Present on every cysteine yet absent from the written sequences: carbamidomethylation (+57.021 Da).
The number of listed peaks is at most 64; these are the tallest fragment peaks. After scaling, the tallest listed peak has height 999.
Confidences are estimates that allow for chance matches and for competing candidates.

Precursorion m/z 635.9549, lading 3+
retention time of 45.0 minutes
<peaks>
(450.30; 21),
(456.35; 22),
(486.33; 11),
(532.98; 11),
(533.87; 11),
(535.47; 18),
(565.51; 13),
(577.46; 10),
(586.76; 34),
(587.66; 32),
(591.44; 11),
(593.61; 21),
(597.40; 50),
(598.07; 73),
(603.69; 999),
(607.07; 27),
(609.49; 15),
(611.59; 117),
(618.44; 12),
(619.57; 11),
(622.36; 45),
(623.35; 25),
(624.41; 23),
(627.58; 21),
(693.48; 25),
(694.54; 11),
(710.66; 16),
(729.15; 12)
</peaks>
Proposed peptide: SLERPSS[+79.9663]SASMAGDFRK [tentative]; or SLERPS[+79.9663]SSASMAGDFRK [doubtful]; or SLERPSSS[+79.9663]ASMAGDFRK [doubtful]; or SLERPSSSAS[+79.9663]MAGDFRK [doubtful]
Protein: Sorbin and SH3 domain-containing protein 2 (Sorbs2, Q3UTJ2)
Protein positions: 319-335
Precursor neutral mass: 1904.843 Da
Assignments, taking the likeliest candidate: 450.30 -> y3 | 693.48 -> y6 | 456.35 -> y8²⁺ | 603.69 -> precursor-H3PO4³⁺ | 694.54 -> y6 iso1

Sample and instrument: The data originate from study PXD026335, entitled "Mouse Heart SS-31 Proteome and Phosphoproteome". The sample analysed here came from Mus musculus. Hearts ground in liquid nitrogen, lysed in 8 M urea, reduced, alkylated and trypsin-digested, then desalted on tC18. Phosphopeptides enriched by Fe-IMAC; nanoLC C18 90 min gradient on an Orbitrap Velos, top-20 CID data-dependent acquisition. Recorded for this sample: material: heart; extract: phosphopeptide enrichment (Fe-IMAC); method: LTQ Orbitrap Velos, CID ion trap MS/MS. Proteins were digested with trypsin. Fragmentation: CID. Fragments were measured at unit resolution, so match them within 0.5 m/z.